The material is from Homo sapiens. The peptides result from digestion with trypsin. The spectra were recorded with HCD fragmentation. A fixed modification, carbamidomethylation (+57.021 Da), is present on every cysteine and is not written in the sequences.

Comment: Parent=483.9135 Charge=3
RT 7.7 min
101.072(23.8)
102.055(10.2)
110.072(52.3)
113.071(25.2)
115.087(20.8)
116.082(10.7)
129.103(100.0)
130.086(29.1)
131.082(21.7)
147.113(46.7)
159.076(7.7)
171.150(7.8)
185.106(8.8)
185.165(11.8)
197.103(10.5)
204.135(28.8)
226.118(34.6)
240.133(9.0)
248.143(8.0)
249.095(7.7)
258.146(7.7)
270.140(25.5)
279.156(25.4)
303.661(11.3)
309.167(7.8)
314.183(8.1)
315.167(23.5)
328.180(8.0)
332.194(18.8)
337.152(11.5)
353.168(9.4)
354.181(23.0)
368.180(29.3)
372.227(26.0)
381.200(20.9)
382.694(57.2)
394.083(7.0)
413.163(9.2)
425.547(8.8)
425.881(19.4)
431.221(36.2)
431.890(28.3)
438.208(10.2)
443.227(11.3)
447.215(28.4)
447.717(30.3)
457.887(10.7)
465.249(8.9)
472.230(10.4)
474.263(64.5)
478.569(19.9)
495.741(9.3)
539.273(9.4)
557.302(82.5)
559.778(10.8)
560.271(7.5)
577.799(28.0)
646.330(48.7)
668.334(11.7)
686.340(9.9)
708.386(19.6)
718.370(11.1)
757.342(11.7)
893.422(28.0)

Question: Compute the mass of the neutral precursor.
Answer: Taking the proton mass 1.00728 off the m/z and then multiplying by 3 gives 1448.719 Da.

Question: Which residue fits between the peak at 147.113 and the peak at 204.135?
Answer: Gap: 57.022 | Match: glycine (G) | Residue mass: 57.021

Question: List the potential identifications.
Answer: GTHRSPQEPQQGK 0.99

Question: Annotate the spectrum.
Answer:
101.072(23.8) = imm Q
102.055(10.2) = imm E
110.072(52.3) = imm H
113.071(25.2) = unassigned
115.087(20.8) = unassigned
116.082(10.7) = unassigned
129.103(100.0) = y1-H2O
130.086(29.1) = y1-NH3
131.082(21.7) = a2
147.113(46.7) = y1
159.076(7.7) = b2
171.150(7.8) = unassigned
185.106(8.8) = unassigned
185.165(11.8) = unassigned
197.103(10.5) = unassigned
204.135(28.8) = y2
226.118(34.6) = PQ internal
240.133(9.0) = unassigned
248.143(8.0) = unassigned
249.095(7.7) = unassigned
258.146(7.7) = unassigned
270.140(25.5) = b5++
279.156(25.4) = y5++
303.661(11.3) = unassigned
309.167(7.8) = unassigned
314.183(8.1) = y3-H2O
315.167(23.5) = y3-NH3
328.180(8.0) = unassigned
332.194(18.8) = y3
337.152(11.5) = unassigned
353.168(9.4) = unassigned
354.181(23.0) = unassigned
368.180(29.3) = unassigned
372.227(26.0) = unassigned
381.200(20.9) = HRS internal
382.694(57.2) = b7++
394.083(7.0) = unassigned
413.163(9.2) = unassigned
425.547(8.8) = unassigned
425.881(19.4) = unassigned
431.221(36.2) = y11+++
431.890(28.3) = unassigned
438.208(10.2) = b8-H2O++
443.227(11.3) = y4-NH3
447.215(28.4) = b8++
447.717(30.3) = y8-NH3++
457.887(10.7) = unassigned
465.249(8.9) = unassigned
472.230(10.4) = unassigned
474.263(64.5) = unassigned
478.569(19.9) = unassigned
495.741(9.3) = b9++
539.273(9.4) = b5
557.302(82.5) = y5
559.778(10.8) = unassigned
560.271(7.5) = unassigned
577.799(28.0) = y10++
646.330(48.7) = y11++
668.334(11.7) = y6-H2O
686.340(9.9) = unassigned
708.386(19.6) = unassigned
718.370(11.1) = unassigned
757.342(11.7) = unassigned
893.422(28.0) = b8